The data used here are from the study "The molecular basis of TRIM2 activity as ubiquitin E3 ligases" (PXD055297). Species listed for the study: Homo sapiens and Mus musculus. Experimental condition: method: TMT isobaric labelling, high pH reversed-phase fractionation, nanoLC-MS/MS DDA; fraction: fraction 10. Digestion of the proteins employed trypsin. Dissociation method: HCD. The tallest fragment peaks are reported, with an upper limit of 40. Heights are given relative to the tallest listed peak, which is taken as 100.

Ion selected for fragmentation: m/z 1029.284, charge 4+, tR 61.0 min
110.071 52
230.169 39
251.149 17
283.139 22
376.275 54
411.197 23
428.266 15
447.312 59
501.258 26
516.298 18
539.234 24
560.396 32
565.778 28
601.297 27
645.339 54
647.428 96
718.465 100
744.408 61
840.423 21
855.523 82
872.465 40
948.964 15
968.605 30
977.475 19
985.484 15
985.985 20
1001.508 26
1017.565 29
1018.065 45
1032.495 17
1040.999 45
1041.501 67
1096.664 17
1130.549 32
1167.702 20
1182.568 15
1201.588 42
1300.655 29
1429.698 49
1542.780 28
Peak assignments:
y1 +K(tmt) 376.28
y2 +A 447.31
y3 +L 560.40
y4 +S 647.43
y5 +A 718.47
y6 +H 855.52
y6^2+ 428.27
y7 +L 968.61
y8 +Q 1096.66
y9 +A 1167.70
y17^2+ 1017.57
b3 +(tmt)-TGQ 516.30
b4 +E 645.34
b5 +V 744.41
b6 +Q 872.47
b7 +E 1001.51
b8 +E 1130.55
b9 +A 1201.59
b10 +V 1300.66
b11 +E 1429.70
b12 +I 1542.78
b13^2+ +H 840.42
b17^2+ 1041.00
b17-17^2+ 1032.50
internal IH 251.15
internal GQP 283.14
internal QPGQ 411.20
imm H 110.07
cleaved tag 230.17
y17^2+ iso1 1018.07
b17^2+ iso1 1041.50
Ranking:
- (tmt)-TGQEVQEEAVEIHSEGQPGQQQSQLAQLHASLAK(tmt) (0.99)
Modifications: a TMT 6/10/11-plex tag on the N-terminus and a TMT 6/10/11-plex tag on K34
Elemental formula: C169[13C]8H287N49[15N]2O61
Matched intensity: 87%
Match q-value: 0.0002
Organism: Mus musculus
Order taken from the database: T1-Q3, S14-Q17, P18-L25